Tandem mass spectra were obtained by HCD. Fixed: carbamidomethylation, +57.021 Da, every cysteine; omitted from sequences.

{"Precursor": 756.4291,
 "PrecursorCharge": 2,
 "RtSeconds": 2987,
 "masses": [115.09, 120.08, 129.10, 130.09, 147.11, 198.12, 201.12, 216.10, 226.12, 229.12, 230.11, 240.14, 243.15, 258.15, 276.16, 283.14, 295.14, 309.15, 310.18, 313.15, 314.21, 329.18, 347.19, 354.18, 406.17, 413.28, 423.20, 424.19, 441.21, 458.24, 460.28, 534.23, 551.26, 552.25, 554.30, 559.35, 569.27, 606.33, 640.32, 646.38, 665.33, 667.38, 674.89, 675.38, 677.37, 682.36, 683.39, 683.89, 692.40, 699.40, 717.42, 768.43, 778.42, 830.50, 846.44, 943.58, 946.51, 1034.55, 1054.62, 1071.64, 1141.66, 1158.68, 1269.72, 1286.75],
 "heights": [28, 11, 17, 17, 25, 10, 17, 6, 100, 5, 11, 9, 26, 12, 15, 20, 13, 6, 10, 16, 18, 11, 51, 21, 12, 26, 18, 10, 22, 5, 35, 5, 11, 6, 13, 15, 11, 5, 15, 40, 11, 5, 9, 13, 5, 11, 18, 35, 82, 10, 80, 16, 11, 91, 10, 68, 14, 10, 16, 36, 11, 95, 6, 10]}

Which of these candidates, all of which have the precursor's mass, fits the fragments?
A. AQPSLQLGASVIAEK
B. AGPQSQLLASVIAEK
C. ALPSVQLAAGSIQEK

The answer is B.

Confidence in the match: 99%
Annotated peaks:
* 147.11 = y1 +K
* 276.16 = y2 +E
* 347.19 = y3 +A
* 460.28 = y4 +I
* 559.35 = y5 +V
* 646.38 = y6 +S
* 717.42 = y7 +A
* 830.50 = y8 +L
* 943.58 = y9 +L
* 1071.64 = y10 +Q
* 1158.68 = y11 +S
* 692.40 = y13²⁺ +PQ
* 226.12 = b3 +AGP
* 354.18 = b4 +Q
* 441.21 = b5 +S
* 569.27 = b6 +Q
* 682.36 = b7 +L
* 129.10 = y1-H2O
* 130.09 = y1-NH3
* 258.15 = y2-H2O
* 329.18 = y3-H2O
* 699.40 = y7-H2O
* 1054.62 = y10-NH3
* 1269.72 = y12-NH3
* 683.39 = y13-H2O²⁺
* 683.89 = y13-NH3²⁺
* 423.20 = b5-H2O
* 424.19 = b5-NH3
* 551.26 = b6-H2O
* 552.25 = b6-NH3
* 665.33 = b7-NH3
* 778.42 = b8-NH3
* 198.12 = a3
* 216.10 = internal QS
* 283.14 = internal GPQ
* 295.14 = internal PQS-H2O
* 313.15 = internal PQS
* 554.30 = internal PQSQL
* 667.38 = internal PQSQLL